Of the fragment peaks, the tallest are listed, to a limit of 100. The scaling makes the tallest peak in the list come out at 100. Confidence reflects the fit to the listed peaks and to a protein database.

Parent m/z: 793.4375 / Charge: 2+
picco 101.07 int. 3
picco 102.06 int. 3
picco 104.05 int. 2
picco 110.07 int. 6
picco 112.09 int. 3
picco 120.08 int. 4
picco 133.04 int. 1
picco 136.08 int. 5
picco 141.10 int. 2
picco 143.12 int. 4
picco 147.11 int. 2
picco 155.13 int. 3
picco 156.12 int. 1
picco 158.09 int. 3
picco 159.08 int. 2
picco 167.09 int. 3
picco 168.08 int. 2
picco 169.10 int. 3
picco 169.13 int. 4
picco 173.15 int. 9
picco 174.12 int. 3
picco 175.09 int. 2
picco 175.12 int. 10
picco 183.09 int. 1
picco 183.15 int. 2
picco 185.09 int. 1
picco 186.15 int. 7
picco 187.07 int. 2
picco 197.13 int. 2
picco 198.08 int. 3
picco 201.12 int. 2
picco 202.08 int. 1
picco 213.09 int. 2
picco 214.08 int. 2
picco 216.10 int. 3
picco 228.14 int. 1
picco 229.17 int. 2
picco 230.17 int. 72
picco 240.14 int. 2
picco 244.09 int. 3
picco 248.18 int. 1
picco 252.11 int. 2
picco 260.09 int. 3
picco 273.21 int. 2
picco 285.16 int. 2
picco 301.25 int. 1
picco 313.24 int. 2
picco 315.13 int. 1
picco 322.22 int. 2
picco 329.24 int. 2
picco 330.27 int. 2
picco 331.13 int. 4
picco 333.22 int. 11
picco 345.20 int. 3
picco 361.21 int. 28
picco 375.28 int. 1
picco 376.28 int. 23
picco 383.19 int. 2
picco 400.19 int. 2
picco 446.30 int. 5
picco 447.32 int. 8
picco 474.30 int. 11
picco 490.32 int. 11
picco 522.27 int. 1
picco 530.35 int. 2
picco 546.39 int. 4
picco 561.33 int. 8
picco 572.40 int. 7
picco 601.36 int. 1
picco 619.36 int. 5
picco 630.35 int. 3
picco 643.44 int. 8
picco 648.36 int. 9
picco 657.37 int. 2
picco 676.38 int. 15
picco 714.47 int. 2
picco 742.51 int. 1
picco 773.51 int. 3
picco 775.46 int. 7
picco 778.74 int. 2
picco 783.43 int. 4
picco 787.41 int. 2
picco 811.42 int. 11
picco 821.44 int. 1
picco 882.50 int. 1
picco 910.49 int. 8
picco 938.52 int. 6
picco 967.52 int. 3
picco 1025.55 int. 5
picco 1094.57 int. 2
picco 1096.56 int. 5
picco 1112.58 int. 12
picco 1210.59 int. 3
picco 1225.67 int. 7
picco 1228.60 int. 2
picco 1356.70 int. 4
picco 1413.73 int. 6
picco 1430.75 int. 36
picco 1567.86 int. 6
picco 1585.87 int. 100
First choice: [TMT6plex]-MISSYVGENK[TMT6plex], 99%
Mods: a TMT 6/10/11-plex tag on the N-terminus and a TMT 6/10/11-plex tag on K10 | Calculated monoisotopic mass: 1584.8587 Da | Mass error: +1.1 ppm | Share of listed intensity explained: 62% | Cleavages seen: 9 of 9 | Precursor neutral mass: 1584.860 Da | Order taken from the database: none
Annotated peaks: y1 = 376.28 | y2 = 490.32 | y3 = 619.36 | y4 = 676.38 | y5 = 775.46 | y6 = 938.52 | y7 = 1025.55 | y8 = 1112.58 | y9 = 1225.67 | b1 = 361.21 | b2 = 474.30 | b3 = 561.33 | b4 = 648.36 | b5 = 811.42 | b6 = 910.49 | b7 = 967.52 | b8 = 1096.56 | b9 = 1210.59 | y8-H2O = 1094.57 | b4-H2O = 630.35 | a1 = 333.22 | a2 = 446.30 | a5 = 783.43 | a6 = 882.50 | precursor = 1585.87 | VGEN internal = 400.19 | E immonium = 102.06 | M immonium = 104.05 | Y immonium = 136.08 | cleaved tag = 230.17

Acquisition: Sample source (organism): Cupriavidus necator H16. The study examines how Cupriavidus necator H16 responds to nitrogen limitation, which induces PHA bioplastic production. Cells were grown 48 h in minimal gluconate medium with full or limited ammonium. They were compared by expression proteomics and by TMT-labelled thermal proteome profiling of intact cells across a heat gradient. Conditions of this sample: strain: H16; material: cells. Enzyme: trypsin. Instrument used: Q Exactive. Fragment m/z values are singly charged equivalents where a charge could be assigned, and as recorded otherwise.